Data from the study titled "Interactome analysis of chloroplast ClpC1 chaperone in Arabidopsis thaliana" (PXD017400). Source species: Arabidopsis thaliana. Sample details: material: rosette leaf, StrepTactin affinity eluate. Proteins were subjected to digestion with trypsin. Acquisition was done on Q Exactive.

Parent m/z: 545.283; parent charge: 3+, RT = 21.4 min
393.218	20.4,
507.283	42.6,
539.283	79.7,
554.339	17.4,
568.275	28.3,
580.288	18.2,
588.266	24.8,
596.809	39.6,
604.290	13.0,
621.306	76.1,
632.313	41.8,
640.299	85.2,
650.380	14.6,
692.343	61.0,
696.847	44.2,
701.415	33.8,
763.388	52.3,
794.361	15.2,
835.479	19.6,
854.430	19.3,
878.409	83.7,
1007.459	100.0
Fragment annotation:
393.218  y3 +FAR
621.306  y5 +NN
692.343  y6 +A
763.388  y7 +A
878.409  y8 +D
1007.459  y9 +E
568.275  y10^2 +K
640.299  y12^2 +SG
696.847  y13^2 +I
604.290  y5-17
588.266  y11-17^2
854.430  b8-17
539.283  precursor-18^3
Candidates: {"QLISGKEDAANNFAR": "high"}
Modifications: none | Intensity explained: 74% | Bonds covered: 9 of 14 | Peptide ends: one end was not made by the enzyme | Order taken from the database: Q1-L2, S4-G5, F13-R15